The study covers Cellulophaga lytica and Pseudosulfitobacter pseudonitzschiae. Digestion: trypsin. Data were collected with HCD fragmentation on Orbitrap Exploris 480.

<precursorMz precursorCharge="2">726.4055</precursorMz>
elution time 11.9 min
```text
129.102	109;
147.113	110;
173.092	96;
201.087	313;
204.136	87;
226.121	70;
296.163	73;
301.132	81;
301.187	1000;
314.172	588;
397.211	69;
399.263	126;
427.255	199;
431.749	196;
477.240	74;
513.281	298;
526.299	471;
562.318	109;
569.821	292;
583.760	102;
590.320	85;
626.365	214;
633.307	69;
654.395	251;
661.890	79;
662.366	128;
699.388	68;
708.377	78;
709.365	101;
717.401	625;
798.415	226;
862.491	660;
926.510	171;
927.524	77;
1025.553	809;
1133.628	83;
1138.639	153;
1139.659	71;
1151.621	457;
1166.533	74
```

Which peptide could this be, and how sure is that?
1. EALIYHAKPQPGK (secure)

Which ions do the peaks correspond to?
y1-18 129.102; y1 147.113; a2 173.092; b2 201.087; y2 204.136; int(PQ) 226.121; b3-18 296.163; int(YH) 301.132; y3 301.187; b3 314.172; a4 399.263; b4 427.255; y8(2+) 431.749; y9(2+) 513.281; y5 526.299; y10(2+) 569.821; b5 590.320; y11(2+) 626.365; y6 654.395; b6-18 709.365; prec-18(2+) 717.401; b7 798.415; y8 862.491; b8 926.510; y9 1025.553; y10 1138.639; b10 1151.621

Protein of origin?
Malic protein NAD-binding protein (Celly_1875, F0RCK1, Cellulophaga lytica), residues 9 to 21.

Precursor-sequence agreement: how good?
Since the calculated m/z is 726.4039, the error works out to +2.2 ppm.